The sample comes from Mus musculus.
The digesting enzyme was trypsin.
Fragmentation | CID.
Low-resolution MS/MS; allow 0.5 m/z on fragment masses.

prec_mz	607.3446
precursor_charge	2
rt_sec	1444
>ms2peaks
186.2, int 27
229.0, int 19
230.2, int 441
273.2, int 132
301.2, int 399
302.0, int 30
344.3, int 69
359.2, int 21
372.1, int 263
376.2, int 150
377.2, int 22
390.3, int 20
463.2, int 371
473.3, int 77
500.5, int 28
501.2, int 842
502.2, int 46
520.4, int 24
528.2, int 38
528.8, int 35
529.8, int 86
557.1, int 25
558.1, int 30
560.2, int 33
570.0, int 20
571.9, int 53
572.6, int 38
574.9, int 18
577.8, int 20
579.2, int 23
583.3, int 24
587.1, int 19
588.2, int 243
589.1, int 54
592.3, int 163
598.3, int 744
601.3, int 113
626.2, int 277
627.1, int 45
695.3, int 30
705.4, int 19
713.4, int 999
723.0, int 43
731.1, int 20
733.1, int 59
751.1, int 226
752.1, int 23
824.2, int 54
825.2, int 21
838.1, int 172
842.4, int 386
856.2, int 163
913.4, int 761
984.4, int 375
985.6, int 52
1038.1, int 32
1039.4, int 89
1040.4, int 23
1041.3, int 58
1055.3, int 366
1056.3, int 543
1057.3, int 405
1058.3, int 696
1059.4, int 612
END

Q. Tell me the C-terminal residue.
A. Lysine, symbol K.

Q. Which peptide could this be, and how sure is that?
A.
- [TMT6plex]-AAESYSK[TMT6plex]: confident

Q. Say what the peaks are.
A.
376.2,y1
463.2,y2
626.2,y3
713.4,y4
842.4,y5
913.4,y6
301.2,b1
372.1,b2
501.2,b3
588.2,b4
751.1,b5
838.1,b6
359.2,y1-NH3
695.3,y4-H2O
824.2,y5-H2O
733.1,b5-H2O
273.2,a1
344.3,a2
473.3,a3
560.2,a4
598.3,parent-H2O++
377.2,y1 isotope
502.2,b3 isotope
589.1,b4 isotope
627.1,y3 isotope
752.1,b5 isotope
825.2,y5-H2O isotope

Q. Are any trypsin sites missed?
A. No, none.

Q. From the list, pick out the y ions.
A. y1, y2, y3, y4, y5 and y6.